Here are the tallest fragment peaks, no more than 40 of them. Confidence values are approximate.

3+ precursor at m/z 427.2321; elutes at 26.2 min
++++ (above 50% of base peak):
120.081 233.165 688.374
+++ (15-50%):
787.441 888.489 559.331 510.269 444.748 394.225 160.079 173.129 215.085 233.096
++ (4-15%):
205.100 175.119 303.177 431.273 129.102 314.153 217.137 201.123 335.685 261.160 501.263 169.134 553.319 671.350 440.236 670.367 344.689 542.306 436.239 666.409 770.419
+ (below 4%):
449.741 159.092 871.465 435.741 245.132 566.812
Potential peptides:
- FIMTVEQKQR | 99%
Molecular formula: C56H94N16O16S
Precursor mass error: -0.8 ppm
Matched intensity: 89%
Bonds covered: 9 of 9
Explained peaks: imm F at 120.081, a(2) at 233.165, y(5) at 688.374, y(6) at 787.441, y(7) at 888.489, y(4) at 559.331, y(8)++ at 510.269, y(7)++ at 444.748, y(6)++ at 394.225, internal TV-CO at 173.129, internal MT-H2O at 215.085, internal MT at 233.096, internal MT-CO at 205.100, y(1) at 175.119, y(2) at 303.177, y(3) at 431.273, internal IM-CO at 217.137, internal TV at 201.123, y(5)-H2O++ at 335.685, b(2) at 261.160, y(8)-H2O++ at 501.263, y(5)-NH3 at 671.350, y(5)-H2O at 670.367, y(5)++ at 344.689, y(4)-NH3 at 542.306, y(7)-NH3++ at 436.239, y(6)-NH3 at 770.419, y(7)-NH3 at 871.465, y(7)-H2O++ at 435.741, internal IM at 245.132, y(9)++ at 566.812

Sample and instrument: Experimental condition: run type: standard. Acquired with HCD fragmentation. Sample: chemically synthesised peptides.